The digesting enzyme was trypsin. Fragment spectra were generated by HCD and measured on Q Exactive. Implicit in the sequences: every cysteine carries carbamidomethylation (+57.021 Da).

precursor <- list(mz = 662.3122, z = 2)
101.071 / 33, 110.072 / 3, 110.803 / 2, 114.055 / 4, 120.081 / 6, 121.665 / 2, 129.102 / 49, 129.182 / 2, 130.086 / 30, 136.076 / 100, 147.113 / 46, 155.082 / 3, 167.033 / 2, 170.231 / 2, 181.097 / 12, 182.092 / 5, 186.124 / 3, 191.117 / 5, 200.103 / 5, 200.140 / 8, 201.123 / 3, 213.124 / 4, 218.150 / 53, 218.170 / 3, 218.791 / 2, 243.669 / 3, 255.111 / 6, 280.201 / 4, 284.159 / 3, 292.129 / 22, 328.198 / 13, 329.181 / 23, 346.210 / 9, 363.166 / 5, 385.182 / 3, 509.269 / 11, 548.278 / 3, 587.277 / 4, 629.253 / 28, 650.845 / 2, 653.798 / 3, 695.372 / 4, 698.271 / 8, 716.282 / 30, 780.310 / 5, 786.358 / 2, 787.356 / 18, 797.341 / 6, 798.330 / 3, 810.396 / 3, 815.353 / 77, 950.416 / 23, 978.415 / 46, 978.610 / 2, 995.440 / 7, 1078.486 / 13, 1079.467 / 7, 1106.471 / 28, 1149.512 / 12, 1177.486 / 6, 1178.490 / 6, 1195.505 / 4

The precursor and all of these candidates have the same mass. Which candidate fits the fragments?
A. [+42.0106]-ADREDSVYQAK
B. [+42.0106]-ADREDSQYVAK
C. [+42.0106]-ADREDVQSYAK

A, peptide [+42.0106]-ADREDSVYQAK. A count of matched b and y ions gives 14 for A, 10 for B and 9 for C.

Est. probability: 0.99
Assignments: Q immonium at 101.07; b1 at 114.06; y1-H2O at 129.10; y1-NH3 at 130.09; Y immonium at 136.08; y1 at 147.11; internal-QA at 200.10; y2-H2O at 200.14; y2-NH3 at 201.12; y2 at 218.15; internal-YQ at 292.13; y3-H2O at 328.20; y3-NH3 at 329.18; y3 at 346.21; internal-YQA at 363.17; b3 at 385.18; y4 at 509.27; y9++ at 548.28; b5 at 629.25; precursor-NH3++ at 653.80; y6 at 695.37; b6-H2O at 698.27; b6 at 716.28; a7 at 787.36; b7-H2O at 797.34; b7-NH3 at 798.33; y7 at 810.40; b7 at 815.35; a8 at 950.42; b8 at 978.42; a9 at 1078.49; b9 at 1106.47